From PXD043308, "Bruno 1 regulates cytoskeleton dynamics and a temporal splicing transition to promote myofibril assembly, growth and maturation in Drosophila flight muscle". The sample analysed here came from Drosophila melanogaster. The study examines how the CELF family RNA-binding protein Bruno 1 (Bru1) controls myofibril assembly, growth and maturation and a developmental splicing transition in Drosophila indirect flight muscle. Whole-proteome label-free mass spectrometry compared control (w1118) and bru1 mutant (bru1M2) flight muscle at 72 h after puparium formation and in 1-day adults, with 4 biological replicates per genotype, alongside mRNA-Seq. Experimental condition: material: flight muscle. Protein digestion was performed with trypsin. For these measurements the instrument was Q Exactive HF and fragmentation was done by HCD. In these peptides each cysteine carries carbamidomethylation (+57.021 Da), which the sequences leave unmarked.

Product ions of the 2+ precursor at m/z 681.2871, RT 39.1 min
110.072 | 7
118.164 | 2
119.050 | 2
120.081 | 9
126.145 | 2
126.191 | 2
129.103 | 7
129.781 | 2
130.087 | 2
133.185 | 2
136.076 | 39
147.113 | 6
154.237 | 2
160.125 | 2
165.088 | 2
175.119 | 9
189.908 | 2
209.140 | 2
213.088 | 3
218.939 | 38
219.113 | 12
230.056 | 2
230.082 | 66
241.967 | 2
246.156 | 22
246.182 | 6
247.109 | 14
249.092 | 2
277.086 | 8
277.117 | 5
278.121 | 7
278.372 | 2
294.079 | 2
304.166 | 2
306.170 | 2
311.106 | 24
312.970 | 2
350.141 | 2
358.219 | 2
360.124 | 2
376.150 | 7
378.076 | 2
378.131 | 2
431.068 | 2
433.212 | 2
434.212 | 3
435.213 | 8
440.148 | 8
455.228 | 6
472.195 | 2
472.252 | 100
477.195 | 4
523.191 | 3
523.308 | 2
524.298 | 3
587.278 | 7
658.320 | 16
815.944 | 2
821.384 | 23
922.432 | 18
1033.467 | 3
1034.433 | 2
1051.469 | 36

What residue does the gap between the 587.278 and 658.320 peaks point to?
A residue mass of 71.037, that of alanine (A), matches the observed gap of 71.042.

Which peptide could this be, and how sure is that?
YM(ox)ETYADPEAR
P(correct): 99%

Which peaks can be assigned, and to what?
y1: 175.119
y2: 246.156
y4: 472.252
y5: 587.278
y6: 658.320
y7: 821.384
y8: 922.432
y9: 1051.469
b2: 311.106
b3: 440.148
y4-NH3: 455.228
y9-H2O: 1033.467
y9-NH3: 1034.433
b2-CH4SO: 247.109
b3-CH4SO: 376.150
b4-CH4SO: 477.195
b4-H2O: 523.191
internal DP: 213.088
internal M(ox)E-CO: 249.092
internal M(ox)E: 277.086
internal M(ox)ET-H2O: 360.124
internal M(ox)ET: 378.131
Imm-Y: 136.076

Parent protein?
Acetyl-CoA carboxylase, isoform A (Acc, A1Z784), residues 2235 to 2245.

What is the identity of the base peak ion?
What appears at m/z 472.252 is y4, namely the last 4 residues (PEAR), charge 1+.